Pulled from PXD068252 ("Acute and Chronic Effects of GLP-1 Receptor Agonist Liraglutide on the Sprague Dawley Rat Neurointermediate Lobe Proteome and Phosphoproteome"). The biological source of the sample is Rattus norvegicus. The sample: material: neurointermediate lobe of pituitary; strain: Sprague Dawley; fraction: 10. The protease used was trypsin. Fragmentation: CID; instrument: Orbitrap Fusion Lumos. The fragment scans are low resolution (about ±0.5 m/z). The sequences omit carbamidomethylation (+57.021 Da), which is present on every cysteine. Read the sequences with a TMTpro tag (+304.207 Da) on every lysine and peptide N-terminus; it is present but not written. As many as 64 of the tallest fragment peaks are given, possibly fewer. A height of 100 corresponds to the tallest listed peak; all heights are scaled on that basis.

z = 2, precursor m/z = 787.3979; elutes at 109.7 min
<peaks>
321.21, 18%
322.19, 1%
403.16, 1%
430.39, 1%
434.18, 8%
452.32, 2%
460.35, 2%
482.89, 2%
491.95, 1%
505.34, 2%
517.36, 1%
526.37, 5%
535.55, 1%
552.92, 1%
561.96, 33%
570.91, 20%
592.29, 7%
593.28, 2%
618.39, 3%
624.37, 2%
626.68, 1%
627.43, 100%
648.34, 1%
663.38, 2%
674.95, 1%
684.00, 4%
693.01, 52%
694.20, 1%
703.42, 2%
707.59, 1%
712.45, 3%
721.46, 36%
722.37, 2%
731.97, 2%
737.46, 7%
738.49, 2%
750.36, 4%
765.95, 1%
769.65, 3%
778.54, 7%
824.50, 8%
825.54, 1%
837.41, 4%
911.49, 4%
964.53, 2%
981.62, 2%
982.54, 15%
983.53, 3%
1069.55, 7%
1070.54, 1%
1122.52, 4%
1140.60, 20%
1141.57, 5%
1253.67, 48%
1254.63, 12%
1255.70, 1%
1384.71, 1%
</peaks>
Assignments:
y3 321.21
y4 434.18
b1 452.32
y5 505.34
y6 592.29
y6+i 593.28
y7 663.38
b4 737.46
b4+i 738.49
y8 750.36
parent-18^2 778.54
b5 824.50
b5+i 825.54
y9 837.41
b6 911.49
b7-18 964.53
b7 982.54
b7+i 983.53
b8 1069.55
b8+i 1070.54
b9 1140.60
b9+i 1141.57
b10 1253.67
b10+i 1254.63
b11 1384.71
Top hit: FGDLSSASAIMGN - 0.99
Mods: only the fixed ones
Chemical formula: C61[13C]7H109N15[15N]2O23S
Precursor error: +2.2 ppm
Explained intensity: 39%
Cleavages seen: 9 of 12
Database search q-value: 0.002
Order taken from the database: G2-L4, G12-N13